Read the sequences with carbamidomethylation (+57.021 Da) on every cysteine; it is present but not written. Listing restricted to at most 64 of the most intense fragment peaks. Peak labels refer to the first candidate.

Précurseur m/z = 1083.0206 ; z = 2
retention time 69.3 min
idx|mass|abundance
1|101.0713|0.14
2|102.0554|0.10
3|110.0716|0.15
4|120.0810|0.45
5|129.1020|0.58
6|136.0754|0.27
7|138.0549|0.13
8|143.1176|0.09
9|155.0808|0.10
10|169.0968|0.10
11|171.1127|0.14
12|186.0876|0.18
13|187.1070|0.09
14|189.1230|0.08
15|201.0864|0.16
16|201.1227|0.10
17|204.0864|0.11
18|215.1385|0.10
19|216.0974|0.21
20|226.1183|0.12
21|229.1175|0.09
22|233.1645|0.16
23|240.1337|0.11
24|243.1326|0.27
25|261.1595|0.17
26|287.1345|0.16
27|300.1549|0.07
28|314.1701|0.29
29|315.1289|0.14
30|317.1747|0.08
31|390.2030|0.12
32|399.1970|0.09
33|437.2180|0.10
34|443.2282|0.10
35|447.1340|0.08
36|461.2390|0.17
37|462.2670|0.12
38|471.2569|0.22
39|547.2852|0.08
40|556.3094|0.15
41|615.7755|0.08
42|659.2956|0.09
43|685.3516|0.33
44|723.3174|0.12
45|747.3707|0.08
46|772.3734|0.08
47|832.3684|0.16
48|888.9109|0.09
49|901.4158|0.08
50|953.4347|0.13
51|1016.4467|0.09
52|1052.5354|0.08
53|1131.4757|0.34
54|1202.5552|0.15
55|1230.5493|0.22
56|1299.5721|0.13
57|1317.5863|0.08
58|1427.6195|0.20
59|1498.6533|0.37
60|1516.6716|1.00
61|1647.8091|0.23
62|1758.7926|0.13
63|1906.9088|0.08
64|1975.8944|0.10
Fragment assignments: 189.1230 [y2] | 186.0876 [b2] | 315.1289 [b3] | 443.2282 [b4] | 556.3094 [b5] | 685.3516 [b6] | 772.3734 [b7] | 901.4158 [b8] | 1016.4467 [b9] | 1131.4757 [b10] | 1230.5493 [b11] | 615.7755 [b11++] | 1317.5863 [b12] | 659.2956 [b12++] | 723.3174 [b13++] | 1516.6716 [b14] | 832.3684 [b15++] | 888.9109 [b16++] | 953.4347 [b17++] | 171.1127 [y2-H2O] | 1299.5721 [b12-H2O] | 1427.6195 [b13-H2O] | 1498.6533 [b14-H2O] | 1758.7926 [b16-H2O] | 287.1345 [a3] | 1202.5552 [a11] | 169.0968 [int VS-H2O] | 187.1070 [int VS] | 201.0864 [int AE] | 215.1385 [int LE-CO] | 216.0974 [int SQ] | 233.1645 [int FL-CO] | 243.1326 [int LE] | 261.1595 [int FL] | 300.1549 [int EAV] | 314.1701 [int LEA] | 390.2030 [int FLE] | 447.1340 [int SEDD] | 461.2390 [int AFLE] | 101.0713 [Imm-Q] | 102.0554 [Imm-E] | 120.0810 [Imm-F]
Top candidate: NAEKLESEDDVSQAFLEAVA (very high)
Precursor mass error: +4.4 ppm | Explained intensity: 71% | Cleavages seen: 17 of 19 | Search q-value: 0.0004

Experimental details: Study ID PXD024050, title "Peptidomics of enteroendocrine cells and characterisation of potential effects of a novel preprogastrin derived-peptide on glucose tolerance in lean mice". The biological material was derived from Mus musculus. Peptides analyzed as is, no protease digest. The instrument was Q Exactive.